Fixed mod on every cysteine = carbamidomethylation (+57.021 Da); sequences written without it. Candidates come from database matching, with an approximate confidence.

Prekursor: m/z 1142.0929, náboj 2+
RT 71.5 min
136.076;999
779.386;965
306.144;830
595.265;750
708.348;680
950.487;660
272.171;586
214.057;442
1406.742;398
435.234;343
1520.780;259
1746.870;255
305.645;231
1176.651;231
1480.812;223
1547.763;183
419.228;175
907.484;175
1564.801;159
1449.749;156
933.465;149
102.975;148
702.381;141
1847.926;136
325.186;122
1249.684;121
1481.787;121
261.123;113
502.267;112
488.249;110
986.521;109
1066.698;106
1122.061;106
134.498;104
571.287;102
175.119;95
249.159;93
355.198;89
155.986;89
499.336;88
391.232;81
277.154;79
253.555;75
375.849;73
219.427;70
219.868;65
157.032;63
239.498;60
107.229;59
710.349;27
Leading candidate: AAYLTSLNSADLLK(carb)ALCYPR
Probability: 90%
Modified residues: carbamylation on K14 | Intensity explained: 66% | Cleavages seen: 11 of 19 | Protein match: Myosin-4 (Myh4, Q5SX39) | Taxon: Mus musculus | Precursor neutral mass: 2282.171 Da | Order not shown by the fragments: A1-Y3, T5-N8, S9-D11
Annotation: 175.12 [y1] | 272.17 [y2] | 435.23 [y3] | 595.27 [y4] | 708.35 [y5] | 779.39 [y6] | 950.49 [y7] | 1176.65 [y9] | 1449.75 [y12] | 306.14 [b3] | 419.23 [b4] | 933.47 [y7-NH3] | 1746.87 [y15-NH3] | 1847.93 [y16-NH3] | 502.27 [b5-H2O] | 702.38 [b7-H2O] | 391.23 [a4] | 249.16 [internal YL-CO] | 261.12 [internal YP] | 277.15 [internal YL] | 136.08 [imm. Y]

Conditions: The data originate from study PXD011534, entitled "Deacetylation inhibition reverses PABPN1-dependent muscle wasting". The material is from Mus musculus. Sample conditions: genotype: PABPN1 knockdown (shRNA); extract: acetyl-lysine peptide enrichment. The enzyme used for digestion was trypsin. Instrument: Q Exactive.